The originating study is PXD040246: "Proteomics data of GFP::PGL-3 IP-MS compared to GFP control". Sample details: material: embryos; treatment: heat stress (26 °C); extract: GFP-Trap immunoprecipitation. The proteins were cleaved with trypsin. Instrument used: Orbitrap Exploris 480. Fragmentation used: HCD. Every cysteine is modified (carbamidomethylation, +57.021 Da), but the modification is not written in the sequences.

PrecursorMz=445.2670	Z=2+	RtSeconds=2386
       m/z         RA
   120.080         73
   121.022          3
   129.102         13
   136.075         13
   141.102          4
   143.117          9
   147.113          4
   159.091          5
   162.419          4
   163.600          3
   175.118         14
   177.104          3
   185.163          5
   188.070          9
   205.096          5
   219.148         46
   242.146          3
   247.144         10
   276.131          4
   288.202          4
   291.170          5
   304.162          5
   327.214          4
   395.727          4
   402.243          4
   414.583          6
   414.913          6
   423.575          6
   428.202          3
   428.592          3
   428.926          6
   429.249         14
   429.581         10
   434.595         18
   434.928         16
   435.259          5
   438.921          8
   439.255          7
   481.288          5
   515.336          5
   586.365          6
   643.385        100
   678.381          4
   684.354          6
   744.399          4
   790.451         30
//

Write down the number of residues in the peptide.
8 residues.

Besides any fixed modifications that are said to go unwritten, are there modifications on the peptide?
Negative.

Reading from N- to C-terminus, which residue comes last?
Arginine, R.

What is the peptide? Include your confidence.
VFGALNIR
Estimated confidence: 99%

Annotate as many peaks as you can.
mz,ion
120.080,F immonium
175.118,y1
205.096,int. FG
219.148,a2
247.144,b2
276.131,int. FGA
288.202,y2
304.162,b3
395.727,y7^2
402.243,y3
586.365,y5
643.385,y6
790.451,y7

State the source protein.
Papilin (mlt-11, B9WRT9), residues 2674 to 2681.

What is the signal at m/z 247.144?
What appears at m/z 247.144 is b2, namely the first 2 residues (VF), charge 1+.